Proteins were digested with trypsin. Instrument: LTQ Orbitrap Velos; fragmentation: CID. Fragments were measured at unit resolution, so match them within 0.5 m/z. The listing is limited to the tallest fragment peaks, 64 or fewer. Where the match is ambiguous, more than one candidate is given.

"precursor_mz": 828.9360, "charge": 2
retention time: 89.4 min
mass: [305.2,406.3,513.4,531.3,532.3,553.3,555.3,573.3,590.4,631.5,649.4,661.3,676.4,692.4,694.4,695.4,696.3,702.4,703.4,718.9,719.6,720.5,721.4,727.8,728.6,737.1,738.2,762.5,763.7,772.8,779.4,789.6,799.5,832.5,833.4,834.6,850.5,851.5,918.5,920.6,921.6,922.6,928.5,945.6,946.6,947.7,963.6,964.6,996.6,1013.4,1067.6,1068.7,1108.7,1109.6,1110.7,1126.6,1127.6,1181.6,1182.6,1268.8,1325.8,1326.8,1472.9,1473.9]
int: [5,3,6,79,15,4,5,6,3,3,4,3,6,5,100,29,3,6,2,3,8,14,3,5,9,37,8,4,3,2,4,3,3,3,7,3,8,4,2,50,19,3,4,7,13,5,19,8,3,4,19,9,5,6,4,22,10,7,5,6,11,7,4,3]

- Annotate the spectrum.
  305.2: y3
531.3: y5
694.4: y6
920.6: y8
1067.6: y9
1181.6: y10
1268.8: y11
1325.8: y12
1472.9: y13
737.1: y13²⁺
590.4: b6
850.5: b8
963.6: b9
1126.6: b10
513.4: y5-H2O
676.4: y6-H2O
573.3: b6-NH3
720.5: b7-NH3
832.5: b8-H2O
833.4: b8-NH3
945.6: b9-H2O
946.6: b9-NH3
1108.7: b10-H2O
1109.6: b10-NH3
532.3: y5 iso1
695.4: y6 iso1
721.4: b7-NH3 iso1
834.6: b8-NH3 iso1
851.5: b8 iso1
921.6: y8 iso1
947.7: b9-NH3 iso1
964.6: b9 iso1
1068.7: y9 iso1
1110.7: b10-NH3 iso1
1127.6: b10 iso1
1182.6: y10 iso1
1326.8: y12 iso1
1473.9: y13 iso1

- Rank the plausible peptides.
  * IAFGSNFIIYPESAK (confidence 99%)

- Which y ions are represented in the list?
  y3, y5, y6, y8, y9, y10, y11, y12 and y13.

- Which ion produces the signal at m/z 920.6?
  m/z 920.6 = y8; the last 8 residues (IIYPESAK), charge 1+.

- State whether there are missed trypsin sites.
  Count: 0.

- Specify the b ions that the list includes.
  b6, b8, b9 and b10.